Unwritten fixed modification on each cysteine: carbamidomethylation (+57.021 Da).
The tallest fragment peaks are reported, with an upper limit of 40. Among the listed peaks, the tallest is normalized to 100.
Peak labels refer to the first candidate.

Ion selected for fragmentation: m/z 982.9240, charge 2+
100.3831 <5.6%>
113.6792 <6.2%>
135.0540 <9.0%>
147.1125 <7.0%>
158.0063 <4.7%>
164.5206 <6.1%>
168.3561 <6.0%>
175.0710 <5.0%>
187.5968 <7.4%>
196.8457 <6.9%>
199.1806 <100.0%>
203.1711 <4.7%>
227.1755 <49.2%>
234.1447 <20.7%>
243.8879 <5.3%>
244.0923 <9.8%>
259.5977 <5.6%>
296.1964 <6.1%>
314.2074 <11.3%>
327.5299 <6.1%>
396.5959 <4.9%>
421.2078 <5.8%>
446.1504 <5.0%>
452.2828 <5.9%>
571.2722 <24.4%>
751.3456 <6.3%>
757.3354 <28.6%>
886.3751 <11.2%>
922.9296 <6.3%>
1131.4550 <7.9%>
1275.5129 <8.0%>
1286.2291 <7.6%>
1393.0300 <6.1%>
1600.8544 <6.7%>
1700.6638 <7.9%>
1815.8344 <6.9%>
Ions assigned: 147.1125 = y1 +K; 234.1447 = y2 +S; 571.2722 = y5 +SSY; 757.3354 = y7 +GE; 886.3751 = y8 +E; 1131.4550 = y10 +NM; 1275.5129 = y12 +GS; 227.1755 = b2 +II; 314.2074 = b3 +S; 296.1964 = b3-H2O; 199.1806 = a2; 175.0710 = int. SS
Possible peptides:
* IISSSSDGSNMEGESSYSK - confident, 99%
Chemical formula: C78H125N21O36S; Monoisotopic mass: 1963.8317 Da; Bond coverage: 9 of 18; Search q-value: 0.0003; Species: Mus musculus; Order not fixed by the main ion series: S4-D7, G8-S9, N10-M11, G13-E14, S15-Y17

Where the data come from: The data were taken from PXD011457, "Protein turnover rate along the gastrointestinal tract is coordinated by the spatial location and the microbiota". Sample origin: Mus musculus. Proteolytic enzyme: trypsin. These are HCD spectra.